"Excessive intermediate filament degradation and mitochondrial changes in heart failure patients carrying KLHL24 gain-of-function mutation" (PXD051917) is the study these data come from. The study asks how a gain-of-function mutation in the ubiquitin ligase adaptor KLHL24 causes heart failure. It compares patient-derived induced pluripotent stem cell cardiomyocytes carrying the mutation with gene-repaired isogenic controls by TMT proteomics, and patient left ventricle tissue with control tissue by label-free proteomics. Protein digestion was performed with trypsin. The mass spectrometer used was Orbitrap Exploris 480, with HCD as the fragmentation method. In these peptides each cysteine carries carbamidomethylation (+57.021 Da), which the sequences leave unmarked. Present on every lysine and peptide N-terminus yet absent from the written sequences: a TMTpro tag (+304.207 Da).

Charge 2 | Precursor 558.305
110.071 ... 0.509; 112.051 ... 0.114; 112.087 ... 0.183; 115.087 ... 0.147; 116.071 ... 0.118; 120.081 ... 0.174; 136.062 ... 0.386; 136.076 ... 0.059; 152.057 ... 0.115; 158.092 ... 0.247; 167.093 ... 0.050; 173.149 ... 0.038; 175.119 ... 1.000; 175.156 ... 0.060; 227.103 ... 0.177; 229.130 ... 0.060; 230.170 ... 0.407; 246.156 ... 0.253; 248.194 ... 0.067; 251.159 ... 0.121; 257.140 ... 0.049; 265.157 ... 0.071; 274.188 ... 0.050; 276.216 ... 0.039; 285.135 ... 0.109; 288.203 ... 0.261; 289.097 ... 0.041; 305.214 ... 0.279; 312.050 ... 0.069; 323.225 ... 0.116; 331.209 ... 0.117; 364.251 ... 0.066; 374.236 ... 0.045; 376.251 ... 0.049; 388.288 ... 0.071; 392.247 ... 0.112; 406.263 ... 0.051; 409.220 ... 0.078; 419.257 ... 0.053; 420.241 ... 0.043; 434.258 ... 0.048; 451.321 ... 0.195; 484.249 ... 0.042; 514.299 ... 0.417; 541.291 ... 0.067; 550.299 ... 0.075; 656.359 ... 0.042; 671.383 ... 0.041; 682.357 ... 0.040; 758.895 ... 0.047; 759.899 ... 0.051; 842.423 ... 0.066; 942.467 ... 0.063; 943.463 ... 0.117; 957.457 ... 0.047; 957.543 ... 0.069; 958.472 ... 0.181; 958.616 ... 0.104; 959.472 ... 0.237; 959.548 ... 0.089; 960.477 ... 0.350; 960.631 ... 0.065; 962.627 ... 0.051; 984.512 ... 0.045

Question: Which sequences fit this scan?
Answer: YTSEGVR
ID confidence: high

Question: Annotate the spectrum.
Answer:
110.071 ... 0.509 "n/a"; 112.051 ... 0.114 "n/a"; 112.087 ... 0.183 "Imm-R-NH3"; 115.087 ... 0.147 "n/a"; 116.071 ... 0.118 "n/a"; 120.081 ... 0.174 "n/a"; 136.062 ... 0.386 "n/a"; 136.076 ... 0.059 "Imm-Y"; 152.057 ... 0.115 "n/a"; 158.092 ... 0.247 "y1-NH3"; 167.093 ... 0.050 "n/a"; 173.149 ... 0.038 "n/a"; 175.119 ... 1.000 "y1"; 175.156 ... 0.060 "n/a"; 227.103 ... 0.177 "n/a"; 229.130 ... 0.060 "n/a"; 230.170 ... 0.407 "n/a"; 246.156 ... 0.253 "n/a"; 248.194 ... 0.067 "n/a"; 251.159 ... 0.121 "n/a"; 257.140 ... 0.049 "n/a"; 265.157 ... 0.071 "n/a"; 274.188 ... 0.050 "y2"; 276.216 ... 0.039 "n/a"; 285.135 ... 0.109 "n/a"; 288.203 ... 0.261 "n/a"; 289.097 ... 0.041 "n/a"; 305.214 ... 0.279 "cleaved tag"; 312.050 ... 0.069 "n/a"; 323.225 ... 0.116 "n/a"; 331.209 ... 0.117 "y3"; 364.251 ... 0.066 "n/a"; 374.236 ... 0.045 "n/a"; 376.251 ... 0.049 "n/a"; 388.288 ... 0.071 "n/a"; 392.247 ... 0.112 "n/a"; 406.263 ... 0.051 "n/a"; 409.220 ... 0.078 "n/a"; 419.257 ... 0.053 "n/a"; 420.241 ... 0.043 "n/a"; 434.258 ... 0.048 "n/a"; 451.321 ... 0.195 "n/a"; 484.249 ... 0.042 "n/a"; 514.299 ... 0.417 "n/a"; 541.291 ... 0.067 "n/a"; 550.299 ... 0.075 "n/a"; 656.359 ... 0.042 "b3"; 671.383 ... 0.041 "n/a"; 682.357 ... 0.040 "n/a"; 758.895 ... 0.047 "n/a"; 759.899 ... 0.051 "n/a"; 842.423 ... 0.066 "b5"; 942.467 ... 0.063 "n/a"; 943.463 ... 0.117 "n/a"; 957.457 ... 0.047 "n/a"; 957.543 ... 0.069 "n/a"; 958.472 ... 0.181 "n/a"; 958.616 ... 0.104 "n/a"; 959.472 ... 0.237 "n/a"; 959.548 ... 0.089 "n/a"; 960.477 ... 0.350 "n/a"; 960.631 ... 0.065 "n/a"; 962.627 ... 0.051 "n/a"; 984.512 ... 0.045 "n/a"

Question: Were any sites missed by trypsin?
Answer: The peptide contains none.

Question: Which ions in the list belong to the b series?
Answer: b3 and b5.

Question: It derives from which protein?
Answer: NEDD4-like E3 ubiquitin-protein ligase WWP2 (WWP2, O00308), residues 454 to 460.

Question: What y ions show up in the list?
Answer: y1, y2 and y3.